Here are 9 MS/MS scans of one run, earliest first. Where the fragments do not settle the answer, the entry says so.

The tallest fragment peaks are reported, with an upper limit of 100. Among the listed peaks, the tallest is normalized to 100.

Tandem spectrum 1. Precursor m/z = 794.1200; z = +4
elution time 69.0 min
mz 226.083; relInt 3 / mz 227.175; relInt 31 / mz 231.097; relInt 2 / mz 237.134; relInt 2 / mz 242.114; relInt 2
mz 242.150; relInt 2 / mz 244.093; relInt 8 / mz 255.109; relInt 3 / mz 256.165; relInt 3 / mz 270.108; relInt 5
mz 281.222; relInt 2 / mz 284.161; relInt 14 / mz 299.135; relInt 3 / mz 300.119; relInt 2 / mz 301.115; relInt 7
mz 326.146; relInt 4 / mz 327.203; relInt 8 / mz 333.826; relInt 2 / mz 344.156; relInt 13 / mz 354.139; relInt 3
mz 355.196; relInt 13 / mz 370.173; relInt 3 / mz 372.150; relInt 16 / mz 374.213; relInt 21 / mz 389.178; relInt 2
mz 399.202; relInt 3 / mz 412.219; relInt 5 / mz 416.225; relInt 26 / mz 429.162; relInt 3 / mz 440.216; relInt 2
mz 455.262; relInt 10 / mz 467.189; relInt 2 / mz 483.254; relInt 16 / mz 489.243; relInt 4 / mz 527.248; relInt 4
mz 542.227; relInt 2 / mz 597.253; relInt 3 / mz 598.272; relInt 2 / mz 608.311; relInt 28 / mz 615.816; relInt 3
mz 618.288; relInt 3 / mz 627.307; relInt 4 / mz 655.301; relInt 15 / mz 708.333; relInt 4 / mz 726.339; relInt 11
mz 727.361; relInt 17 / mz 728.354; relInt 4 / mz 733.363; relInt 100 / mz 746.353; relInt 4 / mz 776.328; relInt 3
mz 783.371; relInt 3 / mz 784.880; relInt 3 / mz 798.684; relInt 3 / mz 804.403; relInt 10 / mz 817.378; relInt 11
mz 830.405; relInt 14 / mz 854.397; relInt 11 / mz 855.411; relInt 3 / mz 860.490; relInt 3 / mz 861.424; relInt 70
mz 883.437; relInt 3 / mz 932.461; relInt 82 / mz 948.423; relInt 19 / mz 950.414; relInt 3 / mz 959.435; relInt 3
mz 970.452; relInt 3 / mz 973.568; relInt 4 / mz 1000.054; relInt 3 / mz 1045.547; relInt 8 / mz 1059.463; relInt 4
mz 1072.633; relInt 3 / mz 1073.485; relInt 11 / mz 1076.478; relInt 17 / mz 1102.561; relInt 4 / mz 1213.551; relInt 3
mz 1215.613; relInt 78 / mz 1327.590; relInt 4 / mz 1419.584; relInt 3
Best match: LLVSMC(+57.02)QGNRDENQSINHQMAQEDAQR with an M+1 precursor [75%]; alternatively LLVSMC(+57.02)QGNRDEN(+0.98)QSINHQMAQEDAQR [5%]
Peak labels for the leading candidate: 374.213 (y3), 489.243 (y4), 618.288 (y5), 746.353 (y6), 817.378 (y7), 948.423 (y8), 1076.478 (y9), 1213.551 (y10), 1327.590 (y11), 227.175 (b2), 1059.463 (y9-NH3), 598.272 (y10-H2O^2+), 655.301 (y11-H2O^2+)

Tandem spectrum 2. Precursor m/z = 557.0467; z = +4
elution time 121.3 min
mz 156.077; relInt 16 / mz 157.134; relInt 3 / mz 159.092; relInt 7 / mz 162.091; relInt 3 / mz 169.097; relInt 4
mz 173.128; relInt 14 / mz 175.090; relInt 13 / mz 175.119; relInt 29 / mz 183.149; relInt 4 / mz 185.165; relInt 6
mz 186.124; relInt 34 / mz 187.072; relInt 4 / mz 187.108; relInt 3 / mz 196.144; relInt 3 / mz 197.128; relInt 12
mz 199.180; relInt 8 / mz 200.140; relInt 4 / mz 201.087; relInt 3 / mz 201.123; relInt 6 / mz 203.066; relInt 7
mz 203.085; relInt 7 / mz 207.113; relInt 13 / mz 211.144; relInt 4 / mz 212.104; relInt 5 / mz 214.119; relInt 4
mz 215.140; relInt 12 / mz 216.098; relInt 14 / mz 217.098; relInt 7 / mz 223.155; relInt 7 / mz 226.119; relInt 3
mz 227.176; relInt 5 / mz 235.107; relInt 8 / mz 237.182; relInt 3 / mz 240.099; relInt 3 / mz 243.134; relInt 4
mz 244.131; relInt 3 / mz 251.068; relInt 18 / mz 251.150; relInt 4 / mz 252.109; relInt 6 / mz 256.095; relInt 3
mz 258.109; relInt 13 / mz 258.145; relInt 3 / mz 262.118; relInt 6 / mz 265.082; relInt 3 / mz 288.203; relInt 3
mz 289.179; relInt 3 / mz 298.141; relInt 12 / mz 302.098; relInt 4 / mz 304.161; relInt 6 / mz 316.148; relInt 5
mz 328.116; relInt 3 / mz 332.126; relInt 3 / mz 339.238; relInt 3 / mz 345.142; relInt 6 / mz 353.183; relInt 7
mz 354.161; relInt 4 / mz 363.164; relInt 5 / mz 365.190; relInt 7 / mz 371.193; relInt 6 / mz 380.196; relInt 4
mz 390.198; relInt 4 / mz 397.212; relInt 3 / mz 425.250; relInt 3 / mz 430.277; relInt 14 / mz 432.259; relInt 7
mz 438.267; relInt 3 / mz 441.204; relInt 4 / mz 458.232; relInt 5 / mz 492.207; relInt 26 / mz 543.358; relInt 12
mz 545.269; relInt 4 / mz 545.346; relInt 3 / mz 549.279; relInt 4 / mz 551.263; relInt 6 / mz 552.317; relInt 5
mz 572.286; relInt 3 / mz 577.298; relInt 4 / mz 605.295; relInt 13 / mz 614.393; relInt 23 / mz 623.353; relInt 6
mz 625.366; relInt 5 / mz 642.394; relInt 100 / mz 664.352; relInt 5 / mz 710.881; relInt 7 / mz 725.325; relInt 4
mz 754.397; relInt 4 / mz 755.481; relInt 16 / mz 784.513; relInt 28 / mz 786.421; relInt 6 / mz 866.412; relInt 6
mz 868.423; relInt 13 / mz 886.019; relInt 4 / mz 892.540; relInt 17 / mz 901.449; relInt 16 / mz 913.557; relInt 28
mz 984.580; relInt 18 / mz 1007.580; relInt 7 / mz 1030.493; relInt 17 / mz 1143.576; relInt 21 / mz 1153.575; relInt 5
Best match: FSQELLSN(+0.98)GELNHLPLKER [55%]; alternatively FSQELLSNGELN(+0.98)HLPLKER [45%]
Protein's organism: Homo sapiens
Peak labels for the leading candidate: 175.119 (y1), 304.161 (y2), 432.259 (y3), 545.346 (y4), 642.394 (y5), 755.481 (y6), 892.540 (y7), 710.881 (y12^2+), 754.397 (y13^2+), 664.352 (y17^3+), 235.107 (b2), 363.164 (b3), 492.207 (b4), 605.295 (b5), 625.366 (y5-NH3), 438.267 (y7-NH3^2+), 217.098 (b2-H2O), 207.113 (a2), 577.298 (a5), 298.141 (int(LSN(+0.98)-H2O)), 302.098 (int(N(+0.98)GE)), 316.148 (int(LSN(+0.98))), 339.238 (int(PLK)), 345.142 (int(SQE)), 353.183 (int(QEL-H2O)), 371.193 (int(QEL))

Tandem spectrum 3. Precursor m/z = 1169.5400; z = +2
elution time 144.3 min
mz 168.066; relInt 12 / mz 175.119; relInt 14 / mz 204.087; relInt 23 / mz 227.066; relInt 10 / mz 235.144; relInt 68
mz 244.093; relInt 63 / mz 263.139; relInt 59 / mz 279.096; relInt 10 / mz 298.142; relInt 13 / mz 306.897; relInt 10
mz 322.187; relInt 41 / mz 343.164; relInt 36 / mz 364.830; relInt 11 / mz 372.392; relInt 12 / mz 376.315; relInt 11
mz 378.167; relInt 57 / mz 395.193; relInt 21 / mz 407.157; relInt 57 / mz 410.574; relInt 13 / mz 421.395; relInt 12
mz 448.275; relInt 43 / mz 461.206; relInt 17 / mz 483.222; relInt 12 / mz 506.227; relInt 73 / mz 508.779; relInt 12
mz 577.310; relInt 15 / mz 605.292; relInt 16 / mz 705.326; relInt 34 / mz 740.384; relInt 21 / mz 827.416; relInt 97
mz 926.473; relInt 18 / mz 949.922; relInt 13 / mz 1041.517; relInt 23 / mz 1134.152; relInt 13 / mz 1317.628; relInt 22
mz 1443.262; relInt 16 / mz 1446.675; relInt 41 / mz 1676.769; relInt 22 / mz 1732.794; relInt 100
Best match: VYDQVGTQEFEDVSYESTLK with an M+1 precursor [90%]
Share of listed intensity explained: 71%
Protein's organism: Homo sapiens
Peak labels: 448.275 (y4), 577.310 (y5), 740.384 (y6), 827.416 (y7), 926.473 (y8), 1041.517 (y9), 1317.628 (y11), 1446.675 (y12), 1732.794 (y15), 263.139 (b2), 378.167 (b3), 506.227 (b4), 605.292 (b5), 235.144 (a2), 244.093 (int(DQ)), 279.096 (int(YD)), 343.164 (int(DQV)), 407.157 (int(YDQ))

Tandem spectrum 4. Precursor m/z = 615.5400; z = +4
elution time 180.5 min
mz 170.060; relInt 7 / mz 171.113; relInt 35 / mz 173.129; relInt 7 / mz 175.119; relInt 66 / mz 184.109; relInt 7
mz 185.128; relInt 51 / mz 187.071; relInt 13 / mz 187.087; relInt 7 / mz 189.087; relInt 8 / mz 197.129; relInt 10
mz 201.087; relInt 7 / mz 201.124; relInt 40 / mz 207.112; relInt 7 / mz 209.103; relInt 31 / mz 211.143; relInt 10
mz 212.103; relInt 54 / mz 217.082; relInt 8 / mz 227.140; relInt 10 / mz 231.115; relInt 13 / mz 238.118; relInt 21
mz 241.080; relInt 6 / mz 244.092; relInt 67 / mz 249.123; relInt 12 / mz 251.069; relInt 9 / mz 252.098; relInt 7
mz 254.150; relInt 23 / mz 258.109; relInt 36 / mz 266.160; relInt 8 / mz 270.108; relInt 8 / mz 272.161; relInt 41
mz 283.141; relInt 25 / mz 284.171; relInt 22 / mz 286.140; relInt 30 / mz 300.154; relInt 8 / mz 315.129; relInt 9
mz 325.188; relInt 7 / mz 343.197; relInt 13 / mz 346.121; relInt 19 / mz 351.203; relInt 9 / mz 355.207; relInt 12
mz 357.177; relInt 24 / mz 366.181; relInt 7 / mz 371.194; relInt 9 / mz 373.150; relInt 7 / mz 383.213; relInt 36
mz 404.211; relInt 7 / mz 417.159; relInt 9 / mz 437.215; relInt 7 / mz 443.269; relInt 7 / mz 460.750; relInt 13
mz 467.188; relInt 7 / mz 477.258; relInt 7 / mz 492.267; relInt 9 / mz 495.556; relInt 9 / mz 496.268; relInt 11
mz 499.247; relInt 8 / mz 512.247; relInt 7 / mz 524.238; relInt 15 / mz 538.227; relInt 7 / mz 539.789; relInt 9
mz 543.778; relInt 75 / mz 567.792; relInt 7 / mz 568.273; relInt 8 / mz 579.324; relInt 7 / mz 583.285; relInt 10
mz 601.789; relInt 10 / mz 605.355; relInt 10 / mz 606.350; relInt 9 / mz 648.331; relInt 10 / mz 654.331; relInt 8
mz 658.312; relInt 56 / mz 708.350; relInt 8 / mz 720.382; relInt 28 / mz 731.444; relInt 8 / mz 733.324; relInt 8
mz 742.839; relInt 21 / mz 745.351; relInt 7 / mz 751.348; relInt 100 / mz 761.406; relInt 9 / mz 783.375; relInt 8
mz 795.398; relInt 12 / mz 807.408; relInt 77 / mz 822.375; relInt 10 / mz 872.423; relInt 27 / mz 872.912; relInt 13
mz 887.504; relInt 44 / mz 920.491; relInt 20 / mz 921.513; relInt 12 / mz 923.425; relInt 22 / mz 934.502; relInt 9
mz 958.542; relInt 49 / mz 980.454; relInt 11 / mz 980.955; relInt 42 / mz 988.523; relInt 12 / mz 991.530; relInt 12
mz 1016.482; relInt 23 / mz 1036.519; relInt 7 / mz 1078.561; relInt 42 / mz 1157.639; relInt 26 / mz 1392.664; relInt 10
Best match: ALDQASEEIWNDFREAAEAHR with an M+1 precursor [90%]
Share of listed intensity explained: 35%
Protein's organism: Homo sapiens
Peak labels: 175.119 (y1), 383.213 (y3), 512.247 (y4), 583.285 (y5), 654.331 (y6), 783.375 (y7), 543.778 (y9^2+), 658.312 (y11^2+), 751.348 (y12^2+), 872.423 (y14^2+), 980.454 (y16^2+), 185.128 (b2), 300.154 (b3), 499.247 (b5), 283.141 (y5-H2O^2+), 742.839 (y12-NH3^2+), 568.273 (b6-H2O), 272.161 (a3), 315.129 (int(DQA)), 346.121 (int(SEE)), 357.177 (int(LDQ)), 417.159 (int(ASEE)), 980.955 (y16^2+ 13C)

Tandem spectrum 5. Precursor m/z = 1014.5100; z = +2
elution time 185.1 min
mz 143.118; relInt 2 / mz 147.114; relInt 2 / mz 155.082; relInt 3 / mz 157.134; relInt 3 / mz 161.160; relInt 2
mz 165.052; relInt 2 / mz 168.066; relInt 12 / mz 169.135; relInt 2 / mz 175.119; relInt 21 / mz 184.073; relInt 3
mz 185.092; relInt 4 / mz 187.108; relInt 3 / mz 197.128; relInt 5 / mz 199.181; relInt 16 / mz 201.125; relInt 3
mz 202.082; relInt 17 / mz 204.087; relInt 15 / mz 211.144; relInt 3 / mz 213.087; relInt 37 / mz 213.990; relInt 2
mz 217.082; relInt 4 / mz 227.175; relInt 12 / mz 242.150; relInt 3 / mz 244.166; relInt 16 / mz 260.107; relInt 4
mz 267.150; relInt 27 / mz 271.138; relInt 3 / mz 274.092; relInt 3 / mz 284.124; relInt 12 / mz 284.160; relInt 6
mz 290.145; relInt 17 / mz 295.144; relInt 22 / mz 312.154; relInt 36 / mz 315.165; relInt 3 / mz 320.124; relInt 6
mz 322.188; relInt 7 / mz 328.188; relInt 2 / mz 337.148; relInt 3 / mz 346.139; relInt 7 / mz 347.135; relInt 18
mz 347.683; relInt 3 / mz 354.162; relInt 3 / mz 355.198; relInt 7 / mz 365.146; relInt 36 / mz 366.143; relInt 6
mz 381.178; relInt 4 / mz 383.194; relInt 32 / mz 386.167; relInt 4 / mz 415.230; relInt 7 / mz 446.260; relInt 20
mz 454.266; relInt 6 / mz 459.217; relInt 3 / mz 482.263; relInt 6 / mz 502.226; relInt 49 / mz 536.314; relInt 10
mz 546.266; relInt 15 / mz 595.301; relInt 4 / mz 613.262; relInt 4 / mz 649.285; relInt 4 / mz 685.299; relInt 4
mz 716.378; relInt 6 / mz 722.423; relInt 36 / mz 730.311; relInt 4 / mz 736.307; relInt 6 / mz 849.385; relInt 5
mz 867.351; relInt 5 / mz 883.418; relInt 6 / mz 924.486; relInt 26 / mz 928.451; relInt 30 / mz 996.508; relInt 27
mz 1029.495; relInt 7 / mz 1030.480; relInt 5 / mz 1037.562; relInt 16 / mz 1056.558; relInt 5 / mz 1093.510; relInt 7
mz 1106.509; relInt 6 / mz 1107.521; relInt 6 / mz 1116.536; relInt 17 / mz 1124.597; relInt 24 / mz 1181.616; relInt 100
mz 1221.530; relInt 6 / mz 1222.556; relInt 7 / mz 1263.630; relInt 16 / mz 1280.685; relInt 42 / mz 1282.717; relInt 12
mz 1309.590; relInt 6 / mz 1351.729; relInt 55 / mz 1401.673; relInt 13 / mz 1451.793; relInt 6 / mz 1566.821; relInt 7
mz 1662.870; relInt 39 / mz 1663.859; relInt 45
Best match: NSYPDVAVGSLSDSVTIFR with an M+1 precursor [90%]
Share of listed intensity explained: 45%
Protein's organism: Homo sapiens
Peak labels: 175.119 (y1), 322.188 (y2), 536.314 (y4), 722.423 (y6), 924.486 (y8), 1037.562 (y9), 1124.597 (y10), 1181.616 (y11), 1280.685 (y12), 1351.729 (y13), 1662.870 (y16), 202.082 (b2), 365.146 (b3), 184.073 (b2-H2O), 347.135 (b3-H2O), 730.311 (b7-NH3), 337.148 (a3), 312.154 (int(PDV)), 315.165 (int(AVGS)), 383.194 (int(PDVA)), 482.263 (int(PDVAV))

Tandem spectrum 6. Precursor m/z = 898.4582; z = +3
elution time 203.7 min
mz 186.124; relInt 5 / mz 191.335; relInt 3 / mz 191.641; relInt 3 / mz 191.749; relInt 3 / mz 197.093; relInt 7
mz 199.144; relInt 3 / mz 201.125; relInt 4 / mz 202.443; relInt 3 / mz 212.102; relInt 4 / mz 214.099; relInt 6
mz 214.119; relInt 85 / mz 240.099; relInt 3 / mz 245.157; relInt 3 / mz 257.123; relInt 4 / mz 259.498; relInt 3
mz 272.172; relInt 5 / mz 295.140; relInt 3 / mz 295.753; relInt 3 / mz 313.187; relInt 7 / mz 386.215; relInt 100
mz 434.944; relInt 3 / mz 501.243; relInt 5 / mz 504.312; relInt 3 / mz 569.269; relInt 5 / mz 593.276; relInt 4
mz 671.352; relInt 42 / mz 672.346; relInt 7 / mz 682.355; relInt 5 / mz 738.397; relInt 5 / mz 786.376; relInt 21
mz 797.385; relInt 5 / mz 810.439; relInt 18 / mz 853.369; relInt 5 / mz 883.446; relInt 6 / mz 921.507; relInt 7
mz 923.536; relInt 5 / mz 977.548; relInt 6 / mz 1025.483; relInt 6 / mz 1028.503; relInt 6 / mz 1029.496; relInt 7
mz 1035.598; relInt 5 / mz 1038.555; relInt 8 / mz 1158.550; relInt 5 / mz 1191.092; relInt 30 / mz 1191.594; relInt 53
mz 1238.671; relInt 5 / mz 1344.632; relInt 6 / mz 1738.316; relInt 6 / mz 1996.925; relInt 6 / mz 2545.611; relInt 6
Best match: VNVPGSQAQLKEVWEELDGLDPNR [90%]
Share of listed intensity explained: 67%
Protein's organism: Homo sapiens
Peak labels: 386.215 (y3), 501.243 (y4), 671.352 (y6), 786.376 (y7), 1028.503 (y9), 1191.092 (y21^2+), 214.119 (b2), 313.187 (b3), 682.355 (b7), 197.093 (b2-NH3), 186.124 (a2), 212.102 (int(PN)), 569.269 (int(PGSQAQ)), 1191.594 (y21^2+ 13C)

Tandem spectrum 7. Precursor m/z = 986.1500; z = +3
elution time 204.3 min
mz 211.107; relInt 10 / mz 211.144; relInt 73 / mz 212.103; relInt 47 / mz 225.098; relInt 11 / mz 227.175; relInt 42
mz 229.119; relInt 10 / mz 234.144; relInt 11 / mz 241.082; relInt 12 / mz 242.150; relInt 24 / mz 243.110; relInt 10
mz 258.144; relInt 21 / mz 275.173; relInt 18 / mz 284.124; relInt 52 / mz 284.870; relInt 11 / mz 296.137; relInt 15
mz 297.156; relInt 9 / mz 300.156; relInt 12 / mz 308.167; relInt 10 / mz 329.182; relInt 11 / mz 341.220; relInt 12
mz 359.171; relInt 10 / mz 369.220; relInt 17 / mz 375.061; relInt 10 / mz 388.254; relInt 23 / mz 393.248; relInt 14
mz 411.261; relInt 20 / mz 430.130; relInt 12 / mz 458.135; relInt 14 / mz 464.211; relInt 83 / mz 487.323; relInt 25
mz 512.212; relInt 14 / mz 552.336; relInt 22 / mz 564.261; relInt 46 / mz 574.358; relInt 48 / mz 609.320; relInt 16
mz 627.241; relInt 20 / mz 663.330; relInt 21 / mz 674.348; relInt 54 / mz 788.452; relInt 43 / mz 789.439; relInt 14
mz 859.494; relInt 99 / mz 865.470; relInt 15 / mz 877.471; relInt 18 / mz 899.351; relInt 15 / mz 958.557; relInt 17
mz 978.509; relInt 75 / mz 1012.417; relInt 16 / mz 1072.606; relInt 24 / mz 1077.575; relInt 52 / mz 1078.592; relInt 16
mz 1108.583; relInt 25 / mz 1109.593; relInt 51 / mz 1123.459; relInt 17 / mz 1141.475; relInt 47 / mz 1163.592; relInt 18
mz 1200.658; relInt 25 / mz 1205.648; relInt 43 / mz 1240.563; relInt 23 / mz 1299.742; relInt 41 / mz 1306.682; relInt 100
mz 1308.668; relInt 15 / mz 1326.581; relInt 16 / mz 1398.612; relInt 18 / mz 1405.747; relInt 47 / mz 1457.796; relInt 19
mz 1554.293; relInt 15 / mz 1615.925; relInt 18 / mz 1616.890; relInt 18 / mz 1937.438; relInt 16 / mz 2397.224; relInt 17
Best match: (+43.01)-SEPGGGGGEDGSAGLEVSAVQNVADVSVLQK [90%]
Share of listed intensity explained: 30%
Protein's organism: Homo sapiens
Peak labels: 275.173 (y2), 388.254 (y3), 487.323 (y4), 574.358 (y5), 788.452 (y7), 859.494 (y8), 958.557 (y9), 1072.606 (y10), 1200.658 (y11), 1299.742 (y12), 1457.796 (y14), 258.144 (y2-NH3), 212.103 (int(PGG)), 242.150 (int(AGL)), 284.124 (int(EPG)), 300.156 (int(GLE)), 329.182 (int(SAGL)), 341.220 (int(VLQ))

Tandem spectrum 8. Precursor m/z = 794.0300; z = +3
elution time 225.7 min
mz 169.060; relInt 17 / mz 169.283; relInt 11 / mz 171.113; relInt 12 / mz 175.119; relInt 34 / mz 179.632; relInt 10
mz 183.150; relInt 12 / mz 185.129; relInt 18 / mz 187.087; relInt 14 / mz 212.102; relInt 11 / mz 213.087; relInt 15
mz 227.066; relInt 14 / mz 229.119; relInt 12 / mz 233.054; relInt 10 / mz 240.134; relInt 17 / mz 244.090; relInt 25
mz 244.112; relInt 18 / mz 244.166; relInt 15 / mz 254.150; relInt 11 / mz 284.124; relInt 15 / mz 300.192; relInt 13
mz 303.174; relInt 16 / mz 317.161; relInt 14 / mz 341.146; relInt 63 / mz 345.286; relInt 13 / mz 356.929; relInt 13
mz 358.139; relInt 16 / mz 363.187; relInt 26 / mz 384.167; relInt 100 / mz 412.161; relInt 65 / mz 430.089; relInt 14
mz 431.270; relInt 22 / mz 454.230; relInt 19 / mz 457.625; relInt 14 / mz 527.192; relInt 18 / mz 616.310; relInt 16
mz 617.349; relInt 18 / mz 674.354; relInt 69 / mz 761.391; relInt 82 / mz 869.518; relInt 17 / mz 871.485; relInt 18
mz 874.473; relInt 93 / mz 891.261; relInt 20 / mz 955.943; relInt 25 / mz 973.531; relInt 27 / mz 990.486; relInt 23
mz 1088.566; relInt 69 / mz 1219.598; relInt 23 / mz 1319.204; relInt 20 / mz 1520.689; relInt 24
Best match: EGGWDSVQDWMDVLSGGEKQR with an M+1 precursor [90%]
Share of listed intensity explained: 49%
Protein's organism: Homo sapiens
Peak labels: 175.119 (y1), 303.174 (y2), 431.270 (y3), 617.349 (y5), 674.354 (y6), 761.391 (y7), 874.473 (y8), 973.531 (y9), 1088.566 (y10), 1219.598 (y11), 1520.689 (y13), 244.090 (b3), 169.060 (b2-H2O), 412.161 (b4-H2O), 527.192 (b5-H2O), 300.192 (int(VLS))

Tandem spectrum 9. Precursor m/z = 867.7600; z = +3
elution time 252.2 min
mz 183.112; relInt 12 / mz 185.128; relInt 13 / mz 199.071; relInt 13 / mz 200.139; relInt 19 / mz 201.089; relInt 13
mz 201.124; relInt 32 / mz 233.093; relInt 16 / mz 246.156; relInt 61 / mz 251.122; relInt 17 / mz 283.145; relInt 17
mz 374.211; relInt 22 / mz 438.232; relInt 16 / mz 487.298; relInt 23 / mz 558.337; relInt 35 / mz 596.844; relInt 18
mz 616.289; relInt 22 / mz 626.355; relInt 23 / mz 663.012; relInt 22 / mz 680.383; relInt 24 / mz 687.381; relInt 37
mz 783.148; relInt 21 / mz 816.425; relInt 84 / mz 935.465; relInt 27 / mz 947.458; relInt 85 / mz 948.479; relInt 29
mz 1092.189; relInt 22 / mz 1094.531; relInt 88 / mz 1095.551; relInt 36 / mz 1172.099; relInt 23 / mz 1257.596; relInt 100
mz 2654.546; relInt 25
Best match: SISDKQQWDAAIYFMEEALQAR with an M+1 precursor [80%]
Peak labels: 246.156 (y2), 374.211 (y3), 487.298 (y4), 558.337 (y5), 687.381 (y6), 816.425 (y7), 947.458 (y8), 1094.531 (y9), 1257.596 (y10), 201.124 (b2), 183.112 (b2-H2O), 185.128 (int(AI)), 201.089 (int(EA))

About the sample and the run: Species: Homo sapiens. Sample conditions: material: colon mucosa biopsy (sigmoid); clinical group: healthy control; method: nanoLC C18, Q Exactive Plus, positive DDA, label-free. The protease here was trypsin. Frag. method: HCD.